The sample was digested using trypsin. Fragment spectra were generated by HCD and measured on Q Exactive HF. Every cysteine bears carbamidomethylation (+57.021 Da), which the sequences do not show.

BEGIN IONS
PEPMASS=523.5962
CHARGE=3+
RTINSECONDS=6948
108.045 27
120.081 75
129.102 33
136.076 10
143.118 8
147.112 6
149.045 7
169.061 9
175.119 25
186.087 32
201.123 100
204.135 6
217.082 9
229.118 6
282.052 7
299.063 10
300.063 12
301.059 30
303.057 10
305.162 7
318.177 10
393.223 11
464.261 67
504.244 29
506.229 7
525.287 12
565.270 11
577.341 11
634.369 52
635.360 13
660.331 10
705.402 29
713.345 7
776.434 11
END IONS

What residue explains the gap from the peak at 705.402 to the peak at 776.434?
Gap: 71.032 | Match: alanine (A) | Residue mass: 71.037

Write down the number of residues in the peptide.
Length: 15 residues.

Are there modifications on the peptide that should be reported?
No.

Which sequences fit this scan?
GQYDESLAAGIAAFR
Confidence in the match: 99%

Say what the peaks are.
- y1, 175.119
- y3, 393.223
- y4, 464.261
- y5, 577.341
- y6, 634.369
- y7, 705.402
- y8, 776.434
- b2, 186.087
- y2-NH3, 305.162
- b2-NH3, 169.061
- int(SL), 201.123
- int(ES), 217.082
- immonium F, 120.081
- immonium Y, 136.076

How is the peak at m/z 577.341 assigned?
For m/z 577.341, the assignment is y5: the last 5 residues (IAAFR), charge 1+.

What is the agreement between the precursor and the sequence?
Calculation gives m/z 523.5950, hence an error of +2.4 ppm.

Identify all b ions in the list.
b2.